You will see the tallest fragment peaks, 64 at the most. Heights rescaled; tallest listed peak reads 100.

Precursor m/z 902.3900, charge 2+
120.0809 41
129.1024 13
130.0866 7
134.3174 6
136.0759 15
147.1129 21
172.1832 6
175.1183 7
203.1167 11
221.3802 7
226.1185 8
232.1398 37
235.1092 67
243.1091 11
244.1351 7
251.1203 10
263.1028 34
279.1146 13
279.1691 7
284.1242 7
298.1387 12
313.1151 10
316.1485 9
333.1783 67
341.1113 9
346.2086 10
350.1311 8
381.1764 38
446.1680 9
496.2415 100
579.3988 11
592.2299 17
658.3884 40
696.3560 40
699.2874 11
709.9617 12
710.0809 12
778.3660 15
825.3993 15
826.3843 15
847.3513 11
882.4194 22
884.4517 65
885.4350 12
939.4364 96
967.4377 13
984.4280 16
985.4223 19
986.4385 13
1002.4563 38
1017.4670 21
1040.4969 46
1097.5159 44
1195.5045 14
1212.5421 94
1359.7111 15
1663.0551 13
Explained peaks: 147.1129 [y1 +K]; 333.1783 [y3 +GE]; 496.2415 [y4 +Y]; 696.3560 [y6 +SI]; 825.3993 [y7 +E]; 882.4194 [y8 +G]; 939.4364 [y9 +G]; 1040.4969 [y10 +T]; 1097.5159 [y11 +G]; 1212.5421 [y12 +N(deam)]; 263.1028 [b2 +DF]; 350.1311 [b3 +S]; 592.2299 [b5 +NQ]; 129.1024 [y1-18]; 130.0866 [y1-17]; 316.1485 [y3-17]; 1195.5045 [y12-17]; 446.1680 [b4-18]; 235.1092 [a2]; 243.1091 [int. NQ]; 120.0809 [imm F]; 136.0759 [imm Y]
Call: DFSNQN(deam)GTGGESIYGEK - 0.99
Calculated monoisotopic mass: 1802.7595 Da
Share of listed intensity explained: 59%
Cleavages seen: 12 of 16
Residues the ladder does not order: D1-F2, N4-Q5, S12-I13, G15-E16

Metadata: The biological material was derived from Homo sapiens. Which fragmentation method? HCD.